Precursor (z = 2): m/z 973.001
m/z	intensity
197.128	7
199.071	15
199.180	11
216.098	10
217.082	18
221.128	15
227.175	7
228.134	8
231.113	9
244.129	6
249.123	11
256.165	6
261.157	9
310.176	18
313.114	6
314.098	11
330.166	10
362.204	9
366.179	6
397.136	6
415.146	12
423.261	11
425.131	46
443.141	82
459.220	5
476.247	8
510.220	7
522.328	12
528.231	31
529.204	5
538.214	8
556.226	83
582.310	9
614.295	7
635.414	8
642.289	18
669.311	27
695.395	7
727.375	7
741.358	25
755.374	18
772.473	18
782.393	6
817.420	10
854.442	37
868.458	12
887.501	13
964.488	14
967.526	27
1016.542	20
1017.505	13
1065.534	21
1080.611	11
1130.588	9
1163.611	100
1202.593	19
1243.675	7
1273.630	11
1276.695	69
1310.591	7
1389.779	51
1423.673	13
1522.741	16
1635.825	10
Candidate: (pyro)-QDSEILIFEDHLVLYK
Est. probability: 0.99
Other candidates: none found
Elemental formula: C91H137N19O28 | Calculated mass: 1943.9880 Da | Matched intensity: 68% | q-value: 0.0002 | Species: Saccharomyces cerevisiae
Matched peaks:
310.176 y(2)
423.261 y(3)
522.328 y(4)
635.414 y(5)
772.473 y(6)
887.501 y(7)
1016.542 y(8)
1163.611 y(9)
582.310 y(9)²⁺
1276.695 y(10)
1389.779 y(11)
695.395 y(11)²⁺
314.098 b(3)
443.141 b(4)
556.226 b(5)
669.311 b(6)
782.393 b(7)
1310.591 b(11)
1423.673 b(12)
1522.741 b(13)
1635.825 b(14)
425.131 b(4)-H2O
538.214 b(5)-H2O
199.071 a(2)
415.146 a(4)
528.231 a(5)
964.488 p-NH3²⁺
199.180 internal-IL-CO
217.082 internal-SE
227.175 internal-IL
261.157 internal-IF
330.166 internal-SEI
366.179 internal-DHL
529.204 internal-FEDH

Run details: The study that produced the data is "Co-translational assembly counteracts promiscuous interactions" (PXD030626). This sample is of Saccharomyces cerevisiae origin. Conditions of this sample: material: affinity pull-down eluate. Proteins were subjected to digestion with trypsin. The experiment used Orbitrap Fusion Lumos as its mass spectrometer. Fragments with a clear isotope pattern were recalculated as singly charged ions.